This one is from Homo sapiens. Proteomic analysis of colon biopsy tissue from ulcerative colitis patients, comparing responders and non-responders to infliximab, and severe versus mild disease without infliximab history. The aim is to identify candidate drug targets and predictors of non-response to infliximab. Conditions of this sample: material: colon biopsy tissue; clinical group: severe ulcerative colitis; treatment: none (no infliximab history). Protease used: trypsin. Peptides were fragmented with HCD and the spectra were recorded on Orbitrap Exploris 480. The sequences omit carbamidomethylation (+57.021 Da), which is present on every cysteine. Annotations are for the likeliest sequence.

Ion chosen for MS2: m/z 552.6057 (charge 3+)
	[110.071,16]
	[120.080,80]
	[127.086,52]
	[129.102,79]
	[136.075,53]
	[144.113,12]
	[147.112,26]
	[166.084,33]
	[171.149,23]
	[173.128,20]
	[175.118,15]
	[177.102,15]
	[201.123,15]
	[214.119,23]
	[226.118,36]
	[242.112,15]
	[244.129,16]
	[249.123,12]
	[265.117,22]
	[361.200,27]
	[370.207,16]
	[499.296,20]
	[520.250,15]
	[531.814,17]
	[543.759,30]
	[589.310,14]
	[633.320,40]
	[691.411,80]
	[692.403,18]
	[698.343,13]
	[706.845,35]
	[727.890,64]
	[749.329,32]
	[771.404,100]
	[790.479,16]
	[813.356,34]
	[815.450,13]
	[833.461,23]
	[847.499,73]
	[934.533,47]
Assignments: 166.084 (y(1)) | 815.450 (y(7)) | 633.320 (y(11)²⁺) | 706.845 (y(12)²⁺) | 244.129 (b(2)) | 520.250 (b(4)) | 698.343 (y(12)-NH3²⁺) | 226.118 (b(2)-H2O) | 110.071 (imm. H) | 120.080 (imm. F)
First choice: DKFESSFSHKPSLF, fair
Measured neutral mass: 1654.795 Da